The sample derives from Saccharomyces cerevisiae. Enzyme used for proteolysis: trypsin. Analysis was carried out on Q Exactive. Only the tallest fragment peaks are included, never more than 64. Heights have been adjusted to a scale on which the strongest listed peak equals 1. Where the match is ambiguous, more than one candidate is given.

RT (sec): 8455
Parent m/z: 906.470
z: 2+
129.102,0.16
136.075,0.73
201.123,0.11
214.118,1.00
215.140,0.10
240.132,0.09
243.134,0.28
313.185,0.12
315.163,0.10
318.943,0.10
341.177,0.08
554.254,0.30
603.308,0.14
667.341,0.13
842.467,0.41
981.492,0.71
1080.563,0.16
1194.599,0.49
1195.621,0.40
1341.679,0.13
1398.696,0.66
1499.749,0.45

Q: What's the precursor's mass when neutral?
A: (m/z − 1.00728) × 2 = 1810.925 Da.

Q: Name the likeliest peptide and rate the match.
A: VNVTGFNVSNIISYER (confidence 0.99)

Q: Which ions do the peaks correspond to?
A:
y_4	554.254
y_5	667.341
y_8	981.492
y_9	1080.563
y_10	1194.599
y_11	1341.679
y_12	1398.696
y_13	1499.749
b_2	214.118
b_3	313.185
int VT	201.123
int NVT	315.163
Imm-Y	136.075

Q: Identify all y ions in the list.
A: y4, y5, y8, y9, y10, y11, y12 and y13.